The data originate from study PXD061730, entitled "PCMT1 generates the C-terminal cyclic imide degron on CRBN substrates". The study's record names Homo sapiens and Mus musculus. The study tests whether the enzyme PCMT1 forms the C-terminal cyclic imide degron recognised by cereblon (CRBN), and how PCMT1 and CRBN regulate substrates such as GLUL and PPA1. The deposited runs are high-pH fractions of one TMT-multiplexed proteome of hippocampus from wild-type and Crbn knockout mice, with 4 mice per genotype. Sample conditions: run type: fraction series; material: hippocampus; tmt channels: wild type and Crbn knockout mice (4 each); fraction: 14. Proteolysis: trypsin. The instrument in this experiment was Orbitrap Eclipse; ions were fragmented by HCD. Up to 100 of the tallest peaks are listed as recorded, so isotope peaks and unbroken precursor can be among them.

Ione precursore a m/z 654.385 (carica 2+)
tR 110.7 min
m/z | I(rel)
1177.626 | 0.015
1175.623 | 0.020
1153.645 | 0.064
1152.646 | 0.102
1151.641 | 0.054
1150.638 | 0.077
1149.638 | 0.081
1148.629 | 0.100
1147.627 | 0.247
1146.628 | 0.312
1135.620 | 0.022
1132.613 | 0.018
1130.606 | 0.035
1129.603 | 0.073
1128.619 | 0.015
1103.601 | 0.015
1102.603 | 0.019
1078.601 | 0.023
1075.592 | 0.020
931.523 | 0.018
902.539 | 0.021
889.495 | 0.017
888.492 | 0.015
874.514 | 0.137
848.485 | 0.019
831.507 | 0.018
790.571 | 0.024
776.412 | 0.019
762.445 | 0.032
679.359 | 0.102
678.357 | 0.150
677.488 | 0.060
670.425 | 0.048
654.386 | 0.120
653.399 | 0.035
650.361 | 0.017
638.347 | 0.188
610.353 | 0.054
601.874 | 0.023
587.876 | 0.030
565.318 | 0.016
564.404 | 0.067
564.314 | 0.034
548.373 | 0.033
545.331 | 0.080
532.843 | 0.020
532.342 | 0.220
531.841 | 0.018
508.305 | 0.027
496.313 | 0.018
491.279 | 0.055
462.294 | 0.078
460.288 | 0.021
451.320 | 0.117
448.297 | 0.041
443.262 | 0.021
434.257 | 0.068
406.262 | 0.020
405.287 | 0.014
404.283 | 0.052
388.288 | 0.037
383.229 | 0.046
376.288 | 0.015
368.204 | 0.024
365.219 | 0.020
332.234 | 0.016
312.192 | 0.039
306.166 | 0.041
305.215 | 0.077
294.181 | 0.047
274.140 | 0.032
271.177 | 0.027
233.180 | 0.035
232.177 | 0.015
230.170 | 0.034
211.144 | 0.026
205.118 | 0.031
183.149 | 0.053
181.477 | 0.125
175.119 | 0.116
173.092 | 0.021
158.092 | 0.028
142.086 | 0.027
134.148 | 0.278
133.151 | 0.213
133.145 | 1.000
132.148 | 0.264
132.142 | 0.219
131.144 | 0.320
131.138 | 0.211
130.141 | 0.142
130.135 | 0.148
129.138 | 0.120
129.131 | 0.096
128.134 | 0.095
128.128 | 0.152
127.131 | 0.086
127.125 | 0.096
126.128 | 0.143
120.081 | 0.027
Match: [TMTpro]-EGFPITALR
Confidence: 65%
Could also be: [TMTpro]-EGFPITAIR (30%)
Ions assigned (best match):
mz,ion
120.081,F immonium
126.128,tag reporter
127.125,tag reporter
127.131,tag reporter
128.128,tag reporter
128.134,tag reporter
129.131,tag reporter
129.138,tag reporter
130.135,tag reporter
130.141,tag reporter
131.138,tag reporter
131.144,tag reporter
132.142,tag reporter
132.148,tag reporter
133.145,tag reporter
133.151,tag reporter
134.148,tag reporter
158.092,y1-NH3
175.119,y1
271.177,y2-NH3
294.181,internal PIT-H2O
305.215,whole tag
312.192,internal PIT
383.229,internal PITA
406.262,a1
434.257,b1
443.262,y4-NH3
460.288,y4
491.279,b2
496.313,internal PITAL
610.353,a3
638.347,b3
654.386,parent++
670.425,y6
848.485,b5
874.514,y8
931.523,b6-H2O